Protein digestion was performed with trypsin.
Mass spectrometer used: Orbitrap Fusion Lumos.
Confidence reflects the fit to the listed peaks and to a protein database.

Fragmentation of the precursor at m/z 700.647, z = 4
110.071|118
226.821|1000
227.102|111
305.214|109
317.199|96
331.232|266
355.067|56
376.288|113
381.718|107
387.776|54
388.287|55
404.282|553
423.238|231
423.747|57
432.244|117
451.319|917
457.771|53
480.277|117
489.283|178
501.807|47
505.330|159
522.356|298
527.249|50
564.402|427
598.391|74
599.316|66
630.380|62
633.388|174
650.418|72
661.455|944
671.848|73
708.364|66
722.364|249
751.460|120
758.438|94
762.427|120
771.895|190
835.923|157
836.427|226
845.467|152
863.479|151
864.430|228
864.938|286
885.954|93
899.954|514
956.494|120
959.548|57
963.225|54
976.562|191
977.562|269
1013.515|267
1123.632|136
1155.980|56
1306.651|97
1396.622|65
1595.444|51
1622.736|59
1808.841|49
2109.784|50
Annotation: 451.319 -> y1 | 564.402 -> y2 | 661.455 -> y3 | 331.232 -> y3++ | 387.776 -> y4++ | 404.282 -> b1 | 630.380 -> b3 | 758.438 -> b4 | 1306.651 -> b8 | 722.364 -> b9++ | 771.895 -> b10++ | 835.923 -> b11++ | 864.430 -> b12++ | 899.954 -> b13++ | 956.494 -> b14++ | 1013.515 -> b15++ | 376.288 -> a1 | 227.102 -> internal PE | 110.071 -> imm. H | 305.214 -> intact tag | 836.427 -> b11++ M+1 | 864.938 -> b12++ M+1
Proposed peptide: [TMTpro]-VPEQYQQEHVQGAINIPLK[TMTpro] (confidence 99%)
Molecular formula: C114[13C]14H205N29[15N]4O36
Calculated mass: 2798.5576 Da
Explained intensity: 56%
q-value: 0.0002
Observed mass: 2798.559 Da
Further peaks fit a co-eluting peptide: [TMTpro]-TVQETLFPETQAK[TMTpro]/3 at m/z 700.73, with 505.330 -> b2 | 522.356 -> y2 | 633.388 -> b3 | 650.418 -> y3 | 751.460 -> y4 | 762.427 -> b4 | 863.479 -> b5 | 976.562 -> b6 | 977.562 -> y6 | 1123.632 -> b7